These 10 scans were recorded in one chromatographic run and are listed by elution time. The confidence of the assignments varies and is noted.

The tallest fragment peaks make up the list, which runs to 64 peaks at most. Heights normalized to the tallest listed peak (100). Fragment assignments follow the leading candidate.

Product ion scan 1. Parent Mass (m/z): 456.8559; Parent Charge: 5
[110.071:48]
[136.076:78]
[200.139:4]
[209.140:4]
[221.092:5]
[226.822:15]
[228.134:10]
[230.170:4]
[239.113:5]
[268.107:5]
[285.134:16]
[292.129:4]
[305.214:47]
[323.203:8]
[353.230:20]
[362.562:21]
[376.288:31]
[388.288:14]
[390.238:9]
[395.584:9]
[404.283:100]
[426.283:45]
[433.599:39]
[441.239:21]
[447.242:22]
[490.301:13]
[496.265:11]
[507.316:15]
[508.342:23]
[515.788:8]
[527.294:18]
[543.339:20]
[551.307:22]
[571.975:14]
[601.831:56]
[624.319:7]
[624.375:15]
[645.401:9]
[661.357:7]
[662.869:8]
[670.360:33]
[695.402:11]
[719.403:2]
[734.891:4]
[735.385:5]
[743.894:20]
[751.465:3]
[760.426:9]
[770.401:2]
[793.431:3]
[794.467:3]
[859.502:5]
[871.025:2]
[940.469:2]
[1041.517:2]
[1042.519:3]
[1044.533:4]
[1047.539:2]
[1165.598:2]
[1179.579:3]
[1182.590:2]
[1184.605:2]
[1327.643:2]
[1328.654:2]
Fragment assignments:
y4²⁺: 390.238
y6²⁺: 515.788
y7²⁺: 551.307
y8²⁺: 601.831
y9²⁺: 670.360
y9³⁺: 447.242
y10²⁺: 743.894
y10³⁺: 496.265
y11²⁺: 793.431
y13³⁺: 571.975
b1: 404.283
b4: 695.402
b5: 794.467
y9-H2O²⁺: 661.357
y10-H2O²⁺: 734.891
y10-NH3²⁺: 735.385
a1: 376.288
int YG: 221.092
int GAV: 228.134
int HT: 239.113
int FH: 285.134
int YGA: 292.129
immonium H: 110.071
immonium Y: 136.076
cleaved tag: 305.214
Hits:
  (tmtpro)-VYGAVFHTANHK(tmtpro)GDR, probability 0.99
PTMs: a TMTpro tag on the N-terminus and a TMTpro tag on K12 | Chemical formula: C90[13C]14H160N26[15N]4O27 | Precursor mass error: +0.5 ppm | Explained intensity: 60% | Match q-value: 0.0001 | Order not shown by the fragments: G3-A4, N10-H11, K12-R15

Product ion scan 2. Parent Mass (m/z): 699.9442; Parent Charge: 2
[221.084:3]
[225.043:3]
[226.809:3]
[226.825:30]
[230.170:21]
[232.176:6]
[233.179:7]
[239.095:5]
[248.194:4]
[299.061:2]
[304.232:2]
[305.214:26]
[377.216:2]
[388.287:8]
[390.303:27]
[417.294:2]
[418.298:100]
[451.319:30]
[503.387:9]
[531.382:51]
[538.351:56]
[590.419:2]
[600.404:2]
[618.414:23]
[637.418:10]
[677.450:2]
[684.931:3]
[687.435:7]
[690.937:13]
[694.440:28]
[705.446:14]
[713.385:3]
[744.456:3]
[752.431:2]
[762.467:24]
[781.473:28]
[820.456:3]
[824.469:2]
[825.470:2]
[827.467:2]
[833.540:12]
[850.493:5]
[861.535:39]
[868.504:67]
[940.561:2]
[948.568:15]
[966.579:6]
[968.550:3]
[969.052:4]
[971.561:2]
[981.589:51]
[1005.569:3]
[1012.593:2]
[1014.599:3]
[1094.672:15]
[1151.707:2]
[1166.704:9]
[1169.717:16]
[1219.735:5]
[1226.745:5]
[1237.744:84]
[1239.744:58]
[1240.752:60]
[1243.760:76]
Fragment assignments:
y1: 451.319
y2: 538.351
y3: 637.418
y4: 694.440
y5: 781.473
y6: 868.504
y7: 981.589
b1: 418.298
b2: 531.382
b3: 618.414
b4: 705.446
b5: 762.467
b6: 861.535
b7: 948.568
y6-H2O: 850.493
b3-H2O: 600.404
b4-H2O: 687.435
b5-H2O: 744.456
a1: 390.303
a2: 503.387
a3: 590.419
a4: 677.450
a6: 833.540
precursor-H2O²⁺: 690.937
cleaved tag: 305.214
Hits:
  (tmtpro)-LISSGVSK(tmtpro), probability 0.99
PTMs: a TMTpro tag on the N-terminus and a TMTpro tag on K8 | Chemical formula: C50[13C]14H113N11[15N]4O18 | Precursor mass error: -0.0 ppm | Explained intensity: 58% | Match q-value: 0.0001 | Order not shown by the fragments: none

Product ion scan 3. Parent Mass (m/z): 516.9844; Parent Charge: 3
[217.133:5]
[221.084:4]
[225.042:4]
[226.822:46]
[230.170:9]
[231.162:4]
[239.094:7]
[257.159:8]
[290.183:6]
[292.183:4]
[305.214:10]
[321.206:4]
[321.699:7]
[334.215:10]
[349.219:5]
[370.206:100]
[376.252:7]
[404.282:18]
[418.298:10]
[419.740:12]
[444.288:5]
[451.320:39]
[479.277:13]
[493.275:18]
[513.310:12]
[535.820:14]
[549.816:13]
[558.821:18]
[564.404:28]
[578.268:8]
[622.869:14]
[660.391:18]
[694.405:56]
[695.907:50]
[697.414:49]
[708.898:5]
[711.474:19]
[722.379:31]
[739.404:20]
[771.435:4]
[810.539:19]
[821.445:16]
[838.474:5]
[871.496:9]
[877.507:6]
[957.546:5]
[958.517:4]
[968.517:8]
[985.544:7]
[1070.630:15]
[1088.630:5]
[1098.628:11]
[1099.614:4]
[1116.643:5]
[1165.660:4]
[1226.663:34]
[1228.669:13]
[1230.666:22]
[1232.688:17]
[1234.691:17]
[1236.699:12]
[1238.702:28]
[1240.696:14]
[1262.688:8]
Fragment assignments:
y1: 451.320
y2: 564.404
y3: 711.474
y4: 810.539
y6: 1088.630
b1²⁺: 231.162
b3: 739.404
b3²⁺: 370.206
b4: 838.474
b4²⁺: 419.740
b5: 985.544
b5²⁺: 493.275
b6: 1098.628
b6²⁺: 549.816
b3-NH3: 722.379
b4-NH3: 821.445
b5-NH3: 968.517
a5: 957.546
a6: 1070.630
cleaved tag: 305.214
Hits:
  (tmtpro)-RYDVFLK(tmtpro), probability 0.99
PTMs: a TMTpro tag on the N-terminus and a TMTpro tag on K7 | Chemical formula: C61[13C]14H119N13[15N]4O17 | Precursor mass error: -0.5 ppm | Explained intensity: 38% | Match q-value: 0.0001 | Order not shown by the fragments: Y2-D3

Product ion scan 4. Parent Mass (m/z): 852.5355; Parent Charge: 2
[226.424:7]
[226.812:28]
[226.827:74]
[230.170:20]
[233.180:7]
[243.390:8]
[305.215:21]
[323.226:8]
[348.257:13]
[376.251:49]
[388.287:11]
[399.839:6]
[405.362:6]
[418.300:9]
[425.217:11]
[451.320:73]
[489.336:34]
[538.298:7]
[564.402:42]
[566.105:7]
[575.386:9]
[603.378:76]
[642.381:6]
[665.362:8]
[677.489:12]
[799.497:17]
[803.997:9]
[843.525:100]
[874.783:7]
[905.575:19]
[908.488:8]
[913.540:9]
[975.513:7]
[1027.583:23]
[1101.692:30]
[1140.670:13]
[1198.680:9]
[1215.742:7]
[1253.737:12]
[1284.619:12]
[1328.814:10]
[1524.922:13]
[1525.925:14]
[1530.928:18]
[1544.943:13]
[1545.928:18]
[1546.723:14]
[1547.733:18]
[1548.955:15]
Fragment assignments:
y1: 451.320
y2: 564.402
y3: 677.489
y5: 905.575
y7: 1101.692
y8: 1215.742
y9: 1328.814
b1: 376.251
b2: 489.336
b3: 603.378
b5: 799.497
b6: 913.540
b7: 1027.583
b8: 1140.670
b9: 1253.737
a1: 348.257
a3: 575.386
precursor-H2O²⁺: 843.525
int NPVN: 425.217
int PVNNI: 538.298
cleaved tag: 305.215
Hits:
  (tmtpro)-ALNPVNNIIK(tmtpro), probability 0.99
PTMs: a TMTpro tag on the N-terminus and a TMTpro tag on K10 | Chemical formula: C65[13C]14H136N16[15N]4O20 | Precursor mass error: -1.5 ppm | Explained intensity: 61% | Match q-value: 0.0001 | Order not shown by the fragments: P4-V5

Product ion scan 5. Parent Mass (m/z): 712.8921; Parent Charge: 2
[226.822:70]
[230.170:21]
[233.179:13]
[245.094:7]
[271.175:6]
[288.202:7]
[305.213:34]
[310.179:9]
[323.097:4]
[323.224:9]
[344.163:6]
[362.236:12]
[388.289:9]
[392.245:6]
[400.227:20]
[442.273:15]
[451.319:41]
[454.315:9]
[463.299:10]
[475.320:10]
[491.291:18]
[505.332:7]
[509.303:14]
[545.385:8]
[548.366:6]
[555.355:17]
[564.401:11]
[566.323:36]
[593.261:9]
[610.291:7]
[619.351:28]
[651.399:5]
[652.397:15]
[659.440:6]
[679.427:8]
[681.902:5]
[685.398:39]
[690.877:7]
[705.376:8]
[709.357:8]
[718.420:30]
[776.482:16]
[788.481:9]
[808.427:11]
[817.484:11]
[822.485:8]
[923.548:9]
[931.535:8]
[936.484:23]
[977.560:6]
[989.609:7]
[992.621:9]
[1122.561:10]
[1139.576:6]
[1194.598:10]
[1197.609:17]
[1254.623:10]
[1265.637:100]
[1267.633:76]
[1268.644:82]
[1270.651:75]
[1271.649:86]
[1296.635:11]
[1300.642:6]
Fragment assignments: none made
Hits: no peptide assigned

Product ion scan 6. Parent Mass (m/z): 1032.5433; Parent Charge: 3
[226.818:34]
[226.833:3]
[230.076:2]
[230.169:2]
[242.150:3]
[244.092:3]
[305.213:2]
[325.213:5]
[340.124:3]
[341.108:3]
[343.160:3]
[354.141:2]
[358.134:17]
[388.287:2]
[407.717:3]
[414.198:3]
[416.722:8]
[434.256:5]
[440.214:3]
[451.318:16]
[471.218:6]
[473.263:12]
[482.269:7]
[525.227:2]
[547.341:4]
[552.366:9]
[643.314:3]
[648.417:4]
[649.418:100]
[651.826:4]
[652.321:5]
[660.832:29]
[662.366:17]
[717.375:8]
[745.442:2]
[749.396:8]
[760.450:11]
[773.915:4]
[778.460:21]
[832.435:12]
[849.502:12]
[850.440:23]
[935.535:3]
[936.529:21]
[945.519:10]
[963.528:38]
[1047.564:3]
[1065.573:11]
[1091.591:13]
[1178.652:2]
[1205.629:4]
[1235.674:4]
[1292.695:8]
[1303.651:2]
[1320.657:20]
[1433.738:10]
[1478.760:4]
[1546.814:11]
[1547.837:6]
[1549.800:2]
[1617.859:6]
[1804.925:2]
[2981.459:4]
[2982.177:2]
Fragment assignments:
y1: 451.318
y2: 552.366
y3: 649.418
y3²⁺: 325.213
y4: 778.460
y5: 849.502
y6: 936.529
y7: 1065.573
y8: 1178.652
y9: 1235.674
y10: 1292.695
y12: 1478.760
y13: 1549.800
b1: 434.256
b2: 547.341
b3: 662.366
b4: 749.396
b5: 850.440
b6: 963.528
b7: 1091.591
b8: 1205.629
b9: 1320.657
b10: 1433.738
b11: 1546.814
b12: 1617.859
y4-H2O: 760.450
y7-H2O: 1047.564
b5-H2O: 832.435
b6-H2O: 945.519
a6: 935.535
int ND: 230.076
int IQ: 242.150
int GEG: 244.092
int NDL: 343.160
int QND: 358.134
int IQND: 471.218
cleaved tag: 305.213
Hits:
  (tmtpro)-ELDSTIQNDLLAGEGGLESAEPTK(tmtpro), probability 0.99
PTMs: a TMTpro tag on the N-terminus and a TMTpro tag on K24 | Chemical formula: C120[13C]14H221N29[15N]4O49 | Precursor mass error: -2.8 ppm | Explained intensity: 73% | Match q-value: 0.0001 | Order not shown by the fragments: G13-E14

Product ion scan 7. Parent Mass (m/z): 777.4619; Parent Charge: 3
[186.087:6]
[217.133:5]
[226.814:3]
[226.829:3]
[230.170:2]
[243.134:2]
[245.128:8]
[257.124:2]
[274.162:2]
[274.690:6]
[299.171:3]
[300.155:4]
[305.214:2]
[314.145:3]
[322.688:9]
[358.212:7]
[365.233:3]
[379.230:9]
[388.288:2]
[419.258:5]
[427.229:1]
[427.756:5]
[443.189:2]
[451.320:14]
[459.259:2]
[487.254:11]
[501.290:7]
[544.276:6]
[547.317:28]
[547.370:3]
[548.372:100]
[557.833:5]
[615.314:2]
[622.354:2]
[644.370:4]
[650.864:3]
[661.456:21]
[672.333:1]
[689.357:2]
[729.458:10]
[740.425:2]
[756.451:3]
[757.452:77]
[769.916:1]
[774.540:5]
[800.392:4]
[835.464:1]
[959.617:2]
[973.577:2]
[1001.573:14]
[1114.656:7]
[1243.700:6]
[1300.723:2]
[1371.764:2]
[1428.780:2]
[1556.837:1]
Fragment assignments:
y1: 451.320
y2: 548.372
y2²⁺: 274.690
y3: 661.456
y4: 774.540
y6: 959.617
b1: 419.258
b2: 547.317
b3: 644.370
b4: 757.452
b6: 1001.573
b7: 1114.656
b8: 1243.700
b9: 1300.723
b10: 1371.764
b11: 1428.780
b12: 1556.837
b4-NH3: 740.425
a4: 729.458
a6: 973.577
int GQ: 186.087
int PF-CO: 217.133
int LE: 243.134
int PF: 245.128
int AGQ: 257.124
int GQI: 299.171
int LEG: 300.155
int GAGQ: 314.145
int LPF: 358.212
int PFLE: 487.254
int PFLEG: 544.276
int PFLEGA: 615.314
cleaved tag: 305.214
Hits:
  (tmtpro)-NQPLPFLEGAGQIIPK(tmtpro), probability 0.99
PTMs: a TMTpro tag on the N-terminus and a TMTpro tag on K16 | Chemical formula: C96[13C]14H178N22[15N]4O28 | Precursor mass error: -0.7 ppm | Explained intensity: 83% | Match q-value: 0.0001 | Order not shown by the fragments: P5-F6

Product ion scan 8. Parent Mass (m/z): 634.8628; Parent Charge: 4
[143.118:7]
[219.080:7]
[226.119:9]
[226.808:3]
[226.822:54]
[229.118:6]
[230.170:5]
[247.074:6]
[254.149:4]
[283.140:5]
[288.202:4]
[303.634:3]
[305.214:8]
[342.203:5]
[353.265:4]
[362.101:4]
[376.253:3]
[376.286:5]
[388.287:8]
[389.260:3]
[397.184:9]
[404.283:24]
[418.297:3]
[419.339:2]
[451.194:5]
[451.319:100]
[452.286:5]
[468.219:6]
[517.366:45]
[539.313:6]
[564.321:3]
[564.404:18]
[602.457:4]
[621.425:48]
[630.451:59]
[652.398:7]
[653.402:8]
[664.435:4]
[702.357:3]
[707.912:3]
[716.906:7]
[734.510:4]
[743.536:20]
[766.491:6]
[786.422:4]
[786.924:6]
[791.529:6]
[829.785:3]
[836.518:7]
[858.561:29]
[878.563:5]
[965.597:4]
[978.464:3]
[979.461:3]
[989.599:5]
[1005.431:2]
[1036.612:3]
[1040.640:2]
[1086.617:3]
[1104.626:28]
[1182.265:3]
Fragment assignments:
y1: 451.319
y2: 564.404
y3: 621.425
y4: 734.510
y5: 791.529
y6: 878.563
y7: 965.597
y12²⁺: 716.906
b1: 404.283
b2: 517.366
b3: 630.451
b4: 743.536
b5: 858.561
b6: 989.599
b7: 1104.626
b7-H2O: 1086.617
a1: 376.286
a3: 602.457
int DM-CO: 219.080
int PQ: 226.119
int ID: 229.118
int DM: 247.074
int PQG: 283.140
int LID: 342.203
int DMD: 362.101
int PQGN: 397.184
int PQGNA: 468.219
cleaved tag: 305.214
Hits:
  (tmtpro)-VLLIDMDPQGNASSGLGIK(tmtpro), probability 0.99
PTMs: a TMTpro tag on the N-terminus and a TMTpro tag on K19 | Chemical formula: C99[13C]14H192N24[15N]4O34S | Precursor mass error: -0.3 ppm | Explained intensity: 72% | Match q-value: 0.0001 | Order not shown by the fragments: P8-A12

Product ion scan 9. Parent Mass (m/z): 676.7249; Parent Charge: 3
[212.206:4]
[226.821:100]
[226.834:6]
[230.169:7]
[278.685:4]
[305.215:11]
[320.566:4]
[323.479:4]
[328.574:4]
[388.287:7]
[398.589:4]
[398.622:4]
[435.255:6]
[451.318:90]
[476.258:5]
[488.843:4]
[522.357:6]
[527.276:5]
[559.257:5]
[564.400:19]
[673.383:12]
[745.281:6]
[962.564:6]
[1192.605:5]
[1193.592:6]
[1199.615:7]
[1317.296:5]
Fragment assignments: none made
Hits: no peptide assigned

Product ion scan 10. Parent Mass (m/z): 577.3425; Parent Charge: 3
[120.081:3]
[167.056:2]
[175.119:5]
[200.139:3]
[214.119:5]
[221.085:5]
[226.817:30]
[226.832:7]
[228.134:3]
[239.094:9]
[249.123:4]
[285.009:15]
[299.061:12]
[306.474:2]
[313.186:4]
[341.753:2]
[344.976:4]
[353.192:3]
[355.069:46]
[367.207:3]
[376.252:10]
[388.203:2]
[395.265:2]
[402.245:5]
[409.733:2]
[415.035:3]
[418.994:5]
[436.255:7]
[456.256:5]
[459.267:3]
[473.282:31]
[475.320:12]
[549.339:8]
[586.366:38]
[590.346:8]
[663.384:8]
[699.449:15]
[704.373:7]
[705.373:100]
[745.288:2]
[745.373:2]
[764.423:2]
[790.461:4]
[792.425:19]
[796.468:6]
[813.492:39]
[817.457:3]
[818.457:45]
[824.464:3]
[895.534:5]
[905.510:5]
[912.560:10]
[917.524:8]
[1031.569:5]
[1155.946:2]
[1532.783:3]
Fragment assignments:
y1: 175.119
y3: 402.245
y4: 473.282
y5: 586.366
y6: 699.449
y7: 813.492
y8: 912.560
b1: 376.252
b2: 475.320
b3: 590.346
b4: 705.373
b5: 818.457
b6: 917.524
b7: 1031.569
y4-NH3: 456.256
y7-NH3: 796.468
y8-NH3: 895.534
a5: 790.461
int NL-CO: 200.139
int VN: 214.119
int NL: 228.134
int LAQ: 313.186
Hits:
  (tmtpro)-AVDDIVNLLAQVR, probability 0.99
PTMs: a TMTpro tag on the N-terminus | Chemical formula: C70[13C]7H133N19[15N]2O23 | Precursor mass error: -0.1 ppm | Explained intensity: 61% | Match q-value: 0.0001 | Order not shown by the fragments: Q11-V12

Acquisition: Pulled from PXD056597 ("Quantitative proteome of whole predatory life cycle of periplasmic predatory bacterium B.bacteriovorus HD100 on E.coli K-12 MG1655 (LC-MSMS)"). Derived from Bdellovibrio bacteriovorus HD100. The sample: strain: HD100 and K-12 MG1655; material: cell pellet; genotype: wild type; medium: Ca/HEPES buffer. Cleaved with trypsin. The mass spectrometer was Orbitrap Fusion Lumos.